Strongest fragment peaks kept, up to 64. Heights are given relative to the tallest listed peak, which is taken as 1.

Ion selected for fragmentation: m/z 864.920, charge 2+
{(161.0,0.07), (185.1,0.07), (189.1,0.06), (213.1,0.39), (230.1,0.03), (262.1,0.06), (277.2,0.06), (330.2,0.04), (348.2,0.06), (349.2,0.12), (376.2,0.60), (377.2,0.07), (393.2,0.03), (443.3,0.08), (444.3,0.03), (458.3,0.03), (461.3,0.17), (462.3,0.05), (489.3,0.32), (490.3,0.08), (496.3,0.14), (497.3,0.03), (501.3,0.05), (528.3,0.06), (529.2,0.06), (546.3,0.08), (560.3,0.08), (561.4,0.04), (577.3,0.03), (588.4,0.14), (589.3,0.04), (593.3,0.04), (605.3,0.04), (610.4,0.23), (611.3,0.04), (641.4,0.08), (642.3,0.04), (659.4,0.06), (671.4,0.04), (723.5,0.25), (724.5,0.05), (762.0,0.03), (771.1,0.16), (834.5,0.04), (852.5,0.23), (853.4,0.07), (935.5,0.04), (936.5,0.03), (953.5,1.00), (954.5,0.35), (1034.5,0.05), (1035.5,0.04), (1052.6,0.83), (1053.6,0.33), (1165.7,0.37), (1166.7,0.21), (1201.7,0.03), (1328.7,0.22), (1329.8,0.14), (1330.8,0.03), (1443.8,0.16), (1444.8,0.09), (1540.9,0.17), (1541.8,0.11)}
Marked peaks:
262.1 y2 +DK
349.2 y3 +S
496.3 y4 +F
610.4 y5 +N
723.5 y6 +L
852.5 y7 +E
953.5 y8 +T
1052.6 y9 +V
1165.7 y10 +L
1328.7 y11 +Y
1443.8 y12 +D
1540.9 y13 +P
771.1 y13++
189.1 b2 +ST
593.3 y5-NH3
834.5 y7-H2O
935.5 y8-H2O
1034.5 y9-H2O
546.3 b5-H2O
659.4 b6-H2O
161.0 a2
497.3 y4 isotope
611.3 y5 isotope
724.5 y6 isotope
853.4 y7 isotope
954.5 y8 isotope
1053.6 y9 isotope
1166.7 y10 isotope
1329.8 y11 isotope
1444.8 y12 isotope
1541.8 y13 isotope
Call: STPDYLVTELNFSDK
Estimated probability: 99%
Alternative assignments: none in contention
Modifications: none
Calculated mass: 1727.8254 Da
Intensity explained: 66%

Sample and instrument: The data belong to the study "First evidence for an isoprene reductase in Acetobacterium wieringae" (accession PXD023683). Conditions of this sample: organism: enrichment culture (Acetobacterium wieringae and Comamonas sp.); material: cells; medium: H2/bicarbonate minimal medium; treatment: no isoprene; time: 10 days. Protease used: trypsin. Fragmentation was carried out by HCD, with Orbitrap Fusion Lumos as the instrument. Low-resolution MS/MS; allow 0.5 m/z on fragment masses.